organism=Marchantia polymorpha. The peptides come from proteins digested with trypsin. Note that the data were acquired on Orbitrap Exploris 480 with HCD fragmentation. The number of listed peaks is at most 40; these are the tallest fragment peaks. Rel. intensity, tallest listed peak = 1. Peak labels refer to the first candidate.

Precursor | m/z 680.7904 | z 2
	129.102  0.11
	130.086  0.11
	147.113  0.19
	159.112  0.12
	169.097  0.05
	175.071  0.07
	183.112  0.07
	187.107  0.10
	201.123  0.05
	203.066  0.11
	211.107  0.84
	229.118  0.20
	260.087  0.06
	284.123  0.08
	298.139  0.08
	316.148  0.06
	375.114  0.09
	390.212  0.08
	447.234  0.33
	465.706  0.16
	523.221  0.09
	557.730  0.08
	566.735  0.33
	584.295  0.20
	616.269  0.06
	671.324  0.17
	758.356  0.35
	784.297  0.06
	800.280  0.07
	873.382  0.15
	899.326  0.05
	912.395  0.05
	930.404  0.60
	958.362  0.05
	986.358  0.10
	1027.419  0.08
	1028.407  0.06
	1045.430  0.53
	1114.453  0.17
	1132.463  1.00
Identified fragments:
mz,ion
147.113,y1
390.212,y3
447.234,y4
584.295,y5
671.324,y6
758.356,y7
873.382,y8
930.404,y9
465.706,y9++
1045.430,y10
523.221,y10++
1132.463,y11
566.735,y11++
616.269,y12++
229.118,b2
316.148,b3
129.102,y1-H2O
130.086,y1-NH3
912.395,y9-H2O
1027.419,y10-H2O
1114.453,y11-H2O
557.730,y11-H2O++
211.107,b2-H2O
298.139,b3-H2O
201.123,a2
159.112,internal VS-CO
169.097,internal VS-H2O
175.071,internal SS
187.107,internal VS
203.066,internal SD
260.087,internal SDG
375.114,internal SDGD
Sequences that fit:
1) [Acetyl]-SVSDGDSSHGGWK (prob. 99%)
Chemical formula: C56H81N17O23
Precursor mass error: -2.1 ppm
Bonds covered: 11 of 12